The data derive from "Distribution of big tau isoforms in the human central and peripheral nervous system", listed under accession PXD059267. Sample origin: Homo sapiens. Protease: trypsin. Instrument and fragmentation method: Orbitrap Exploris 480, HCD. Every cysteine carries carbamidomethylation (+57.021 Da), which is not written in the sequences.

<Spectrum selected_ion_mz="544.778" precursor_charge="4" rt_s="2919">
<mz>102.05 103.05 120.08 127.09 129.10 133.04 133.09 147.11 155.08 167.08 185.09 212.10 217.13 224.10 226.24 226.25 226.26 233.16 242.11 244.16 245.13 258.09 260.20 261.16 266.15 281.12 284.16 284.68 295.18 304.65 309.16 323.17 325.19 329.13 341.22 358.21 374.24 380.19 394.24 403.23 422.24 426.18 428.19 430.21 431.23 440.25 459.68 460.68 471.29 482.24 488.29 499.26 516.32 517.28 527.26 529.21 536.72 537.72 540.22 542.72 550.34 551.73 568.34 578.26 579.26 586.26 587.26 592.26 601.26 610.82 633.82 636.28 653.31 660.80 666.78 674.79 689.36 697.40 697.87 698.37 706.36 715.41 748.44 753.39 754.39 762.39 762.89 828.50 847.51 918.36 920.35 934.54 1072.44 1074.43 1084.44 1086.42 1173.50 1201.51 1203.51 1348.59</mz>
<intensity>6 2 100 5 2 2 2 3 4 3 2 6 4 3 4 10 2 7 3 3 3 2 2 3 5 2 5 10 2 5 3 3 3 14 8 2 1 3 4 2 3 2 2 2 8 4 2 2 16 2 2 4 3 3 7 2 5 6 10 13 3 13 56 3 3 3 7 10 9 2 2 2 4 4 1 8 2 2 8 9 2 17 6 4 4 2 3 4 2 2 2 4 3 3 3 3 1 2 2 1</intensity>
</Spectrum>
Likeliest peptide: CPAPNLEGGPSVFIFPPNIK with a sodium ion in place of a proton (+21.982 Da) (unlocalised)
Probability correct: 0.90
Peak assignments: imm(F) 120.08; internal GP-CO 127.09; y1-H2O 129.10; a1 133.04; y1 147.11; internal GP 155.08; internal PS-H2O 167.08; internal PS 185.09; internal PN 212.10; internal FP-CO 217.13; internal GPS-H2O 224.10; internal FI-CO 233.16; internal GPS 242.11; internal FP 245.13; b2 258.09; y2 260.20; internal FI 261.16; internal PAP 266.15; internal PSV 284.16; y5^2 284.68; internal PPN 309.16; internal PNL 325.19; b3 329.13; y6^2 358.21; y3 374.24; internal PAPN 380.19; internal PPNI 422.24; b4 426.18; internal PSVF 431.23; y4 471.29; y8^2 488.29; b5 540.22; y5 568.34; b6-NH3 636.28; b6 653.31; y6 715.41; y14-H2O^2 753.39; y14^2 762.39; y14^2 isotope 762.89; y7 828.50; b13 1348.59